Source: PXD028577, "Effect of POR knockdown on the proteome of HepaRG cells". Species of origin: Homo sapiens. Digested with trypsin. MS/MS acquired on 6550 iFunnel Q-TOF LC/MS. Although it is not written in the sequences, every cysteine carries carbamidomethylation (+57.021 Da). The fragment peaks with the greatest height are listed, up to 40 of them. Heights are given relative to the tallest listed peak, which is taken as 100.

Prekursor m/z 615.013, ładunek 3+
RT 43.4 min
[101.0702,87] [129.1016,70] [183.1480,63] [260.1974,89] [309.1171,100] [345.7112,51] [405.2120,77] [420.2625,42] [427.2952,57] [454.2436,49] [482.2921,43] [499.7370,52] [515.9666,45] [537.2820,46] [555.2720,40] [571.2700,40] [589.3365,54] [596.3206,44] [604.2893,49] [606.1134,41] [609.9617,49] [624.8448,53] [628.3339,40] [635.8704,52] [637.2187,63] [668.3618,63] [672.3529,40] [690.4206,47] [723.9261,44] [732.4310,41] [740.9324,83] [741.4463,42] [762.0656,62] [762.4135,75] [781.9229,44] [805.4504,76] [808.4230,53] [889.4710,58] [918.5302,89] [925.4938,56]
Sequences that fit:
- ESQPLLGTVIDGM(ox)LLLK - strong, 90%
Chemical formula: C82H143N19O26S; Explained intensity: 40%; Bonds covered: 6 of 16; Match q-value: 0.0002; Species: Homo sapiens
Identified fragments: y(2)+ (260.1974) | y(6)+ (690.4206) | y(6)++ (345.7112) | y(7)+ (805.4504) | y(8)+ (918.5302) | b(5)+ (555.2720) | b(6)+ (668.3618) | b(9)+ (925.4938) | y(1)-H2O+ (129.1016) | y(12)-H2O++ (635.8704) | y(14)-H2O++ (740.9324) | y(14)-NH3++ (741.4463) | b(8)-H2O+ (808.4230) | Q immonium (101.0702)